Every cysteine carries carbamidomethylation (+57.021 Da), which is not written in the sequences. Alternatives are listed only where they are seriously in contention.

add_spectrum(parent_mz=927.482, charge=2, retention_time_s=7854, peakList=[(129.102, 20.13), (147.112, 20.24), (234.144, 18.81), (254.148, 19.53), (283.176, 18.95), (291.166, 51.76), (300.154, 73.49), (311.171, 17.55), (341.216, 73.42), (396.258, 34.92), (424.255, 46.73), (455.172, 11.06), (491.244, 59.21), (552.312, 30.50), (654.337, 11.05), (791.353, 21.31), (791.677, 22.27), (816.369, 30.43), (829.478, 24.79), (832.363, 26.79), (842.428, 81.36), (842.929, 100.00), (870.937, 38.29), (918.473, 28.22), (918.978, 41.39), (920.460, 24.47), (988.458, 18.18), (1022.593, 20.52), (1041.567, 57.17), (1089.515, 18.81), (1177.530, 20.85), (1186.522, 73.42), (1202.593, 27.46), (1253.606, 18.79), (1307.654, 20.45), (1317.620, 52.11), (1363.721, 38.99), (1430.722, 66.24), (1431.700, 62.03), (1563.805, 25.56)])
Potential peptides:
* LGPGVIDLTRPEDAEGSK (prob. 0.99)
Modified residues: none | Intensity explained: 59% | Source protein: Transcription factor SOX-6 (SOX6, P35712) | Location: 563-580 | Observed mass: 1852.949 Da
Labelled peaks:
  129.10 y1-H2O
  147.11 y1
  234.14 y2
  254.15 int PGV
  291.17 y3
  311.17 int GPGV
  396.26 a5
  424.26 b5
  491.24 y5
  832.36 y8
  842.43 y16 2+
  842.93 y16 2+ 13C
  870.94 y17 2+
  918.47 parent-H2O 2+
  918.98 parent-NH3 2+
  988.46 y9
  1022.59 b10
  1089.52 y10
  1202.59 y11
  1317.62 y12
  1363.72 b13
  1430.72 y13
  1563.81 b15

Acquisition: Material from Homo sapiens was analysed. Recorded for this sample: strain: K562; treatment: none (nuclear proteome); extract: nuclear extract, FASP digest; method: label-free, SAX fractionation; fraction: SAX pH 8. Peptides were generated by digestion with trypsin. MS2 fragmentation method: HCD.